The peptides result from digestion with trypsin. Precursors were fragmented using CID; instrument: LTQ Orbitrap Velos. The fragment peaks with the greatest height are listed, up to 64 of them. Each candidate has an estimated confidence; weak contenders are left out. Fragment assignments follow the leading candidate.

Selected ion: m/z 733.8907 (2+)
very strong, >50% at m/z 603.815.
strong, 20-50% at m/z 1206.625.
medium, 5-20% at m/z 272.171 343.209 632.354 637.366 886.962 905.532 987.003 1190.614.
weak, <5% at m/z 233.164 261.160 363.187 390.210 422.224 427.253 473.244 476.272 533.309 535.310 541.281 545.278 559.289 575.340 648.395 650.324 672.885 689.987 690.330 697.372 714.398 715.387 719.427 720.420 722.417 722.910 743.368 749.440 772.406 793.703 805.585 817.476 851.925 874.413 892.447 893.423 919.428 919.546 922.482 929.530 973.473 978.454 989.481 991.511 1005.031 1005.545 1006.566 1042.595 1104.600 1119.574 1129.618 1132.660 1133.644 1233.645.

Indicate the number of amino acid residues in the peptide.
It contains 12 residues.

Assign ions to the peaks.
{"y3 +Q[Deamidated]SK": 363.187, "y4 +L": 476.272, "y5 +V": 575.340, "y7 +EI": 817.476, "y10 +PYE": 1206.625, "y10^2+": 603.815, "b2 +FL": 261.160, "b5 +PYE": 650.324, "b7 +EI": 892.447, "b8 +V": 991.511, "b9 +L": 1104.600, "b10 +Q[Deamidated]": 1233.645, "a2": 233.164}

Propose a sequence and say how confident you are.
FLPYEEIVLQ[Deamidated]SK
Probability: 0.95

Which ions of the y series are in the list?
y3, y4, y5, y7 and y10.